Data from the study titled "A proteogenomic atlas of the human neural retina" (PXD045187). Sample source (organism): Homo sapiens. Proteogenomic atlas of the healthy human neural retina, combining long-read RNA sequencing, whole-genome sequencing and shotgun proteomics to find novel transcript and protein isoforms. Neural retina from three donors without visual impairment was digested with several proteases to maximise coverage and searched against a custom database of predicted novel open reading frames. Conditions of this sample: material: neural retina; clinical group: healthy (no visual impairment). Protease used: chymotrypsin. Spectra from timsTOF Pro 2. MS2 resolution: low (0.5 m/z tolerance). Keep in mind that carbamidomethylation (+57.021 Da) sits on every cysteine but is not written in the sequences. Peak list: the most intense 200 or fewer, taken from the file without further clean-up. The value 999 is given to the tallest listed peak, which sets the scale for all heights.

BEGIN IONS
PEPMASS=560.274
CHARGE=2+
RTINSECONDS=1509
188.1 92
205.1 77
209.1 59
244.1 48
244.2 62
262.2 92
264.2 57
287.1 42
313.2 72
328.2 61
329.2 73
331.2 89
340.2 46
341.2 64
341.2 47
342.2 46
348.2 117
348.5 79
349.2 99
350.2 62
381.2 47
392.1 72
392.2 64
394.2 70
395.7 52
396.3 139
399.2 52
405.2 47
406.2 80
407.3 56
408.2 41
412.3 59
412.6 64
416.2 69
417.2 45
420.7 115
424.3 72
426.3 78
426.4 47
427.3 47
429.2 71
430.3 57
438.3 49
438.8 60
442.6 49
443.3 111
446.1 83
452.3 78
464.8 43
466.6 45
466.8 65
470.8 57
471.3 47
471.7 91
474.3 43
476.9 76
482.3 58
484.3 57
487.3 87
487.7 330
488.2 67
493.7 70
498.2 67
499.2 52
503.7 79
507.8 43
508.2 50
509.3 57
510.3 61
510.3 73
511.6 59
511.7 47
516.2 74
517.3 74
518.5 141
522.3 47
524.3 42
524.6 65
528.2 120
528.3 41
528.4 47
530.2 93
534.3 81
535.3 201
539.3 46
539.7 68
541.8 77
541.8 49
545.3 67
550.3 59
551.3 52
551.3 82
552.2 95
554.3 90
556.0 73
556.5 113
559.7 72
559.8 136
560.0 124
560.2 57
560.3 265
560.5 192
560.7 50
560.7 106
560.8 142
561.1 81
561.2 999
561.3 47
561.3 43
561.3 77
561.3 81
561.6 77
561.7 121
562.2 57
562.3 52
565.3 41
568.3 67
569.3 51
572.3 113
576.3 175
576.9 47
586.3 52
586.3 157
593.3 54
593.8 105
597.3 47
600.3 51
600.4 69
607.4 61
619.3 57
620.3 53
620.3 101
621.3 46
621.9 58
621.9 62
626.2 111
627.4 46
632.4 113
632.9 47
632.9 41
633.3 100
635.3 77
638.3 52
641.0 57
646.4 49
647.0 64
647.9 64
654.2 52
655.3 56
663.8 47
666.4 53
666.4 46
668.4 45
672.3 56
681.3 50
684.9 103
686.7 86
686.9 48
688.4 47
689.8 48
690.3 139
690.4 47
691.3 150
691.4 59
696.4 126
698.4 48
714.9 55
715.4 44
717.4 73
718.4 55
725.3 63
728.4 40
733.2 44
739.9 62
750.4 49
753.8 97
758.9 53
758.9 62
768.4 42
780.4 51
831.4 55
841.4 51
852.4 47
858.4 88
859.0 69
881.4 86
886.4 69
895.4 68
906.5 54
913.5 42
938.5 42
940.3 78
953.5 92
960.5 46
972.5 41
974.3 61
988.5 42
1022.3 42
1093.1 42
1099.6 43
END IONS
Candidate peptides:
1. TAASVGVQGSGW | confident
Mods: none
Calculated monoisotopic mass: 1118.5356 Da
Intensity explained: 8%
Bonds covered: 8 of 11
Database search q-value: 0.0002
Protein match: Superoxide dismutase [Mn], mitochondrial (SOD2, P04179)
Observed mass: 1118.533 Da
Peaks accounted for:
| m/z | ion |
|---|---|
| 205.1 | y1 |
| 244.2 | b3 |
| 262.2 | y2 |
| 313.2 | b4-H2O |
| 331.2 | b4 |
| 406.2 | y4 |
| 412.3 | b5-H2O |
| 487.3 | b6 |
| 534.3 | y5 |
| 551.3 | precursor-H2O++ |
| 586.3 | b7 |
| 633.3 | y6 |
| 690.3 | y7 |